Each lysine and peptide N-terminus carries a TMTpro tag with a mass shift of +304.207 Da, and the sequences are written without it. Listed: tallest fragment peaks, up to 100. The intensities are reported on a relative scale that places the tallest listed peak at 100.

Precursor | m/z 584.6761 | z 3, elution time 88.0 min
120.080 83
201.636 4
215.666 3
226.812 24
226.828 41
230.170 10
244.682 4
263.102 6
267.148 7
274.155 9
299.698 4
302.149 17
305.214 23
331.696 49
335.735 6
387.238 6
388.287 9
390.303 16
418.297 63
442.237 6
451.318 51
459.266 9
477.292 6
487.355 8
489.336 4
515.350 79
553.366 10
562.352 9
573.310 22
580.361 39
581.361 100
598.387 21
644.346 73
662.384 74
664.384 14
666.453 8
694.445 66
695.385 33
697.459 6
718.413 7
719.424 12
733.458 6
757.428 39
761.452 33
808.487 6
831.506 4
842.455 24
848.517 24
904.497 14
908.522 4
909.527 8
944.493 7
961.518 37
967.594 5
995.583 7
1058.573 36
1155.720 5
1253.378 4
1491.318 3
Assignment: LYLPGFLANNGIR
Assignment confidence: near certain, 99%
Other contenders: none close
Molecular formula: C76[13C]7H131N19[15N]2O20; Theoretical neutral mass: 1751.0055 Da; Protein's organism: Bdellovibrio bacteriovorus; Measured neutral mass: 1751.006 Da
Peaks accounted for: 120.080 (F immonium), 302.149 (internal PGF), 305.214 (cleaved tag), 390.303 (a1), 418.297 (b1), 442.237 (y4-NH3), 459.266 (y4), 553.366 (a2), 573.310 (y5), 581.361 (b2), 644.346 (y6), 666.453 (a3), 694.445 (b3), 757.428 (y7), 848.517 (b5), 904.497 (y8), 944.493 (y9-NH3), 961.518 (y9), 967.594 (a6), 995.583 (b6), 1058.573 (y10)

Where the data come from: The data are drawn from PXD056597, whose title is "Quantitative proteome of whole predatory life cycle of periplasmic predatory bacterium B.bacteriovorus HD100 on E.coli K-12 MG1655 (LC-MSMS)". The sample is from Bdellovibrio bacteriovorus HD100. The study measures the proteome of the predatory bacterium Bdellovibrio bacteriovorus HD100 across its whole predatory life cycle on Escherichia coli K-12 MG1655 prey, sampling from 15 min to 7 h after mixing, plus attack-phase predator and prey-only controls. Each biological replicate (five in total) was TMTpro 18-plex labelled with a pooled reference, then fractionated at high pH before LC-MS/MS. Experimental condition: strain: HD100 and K-12 MG1655; material: cell pellet; genotype: wild type; medium: Ca/HEPES buffer. The digesting enzyme was trypsin. The measurements were made on Orbitrap Fusion Lumos.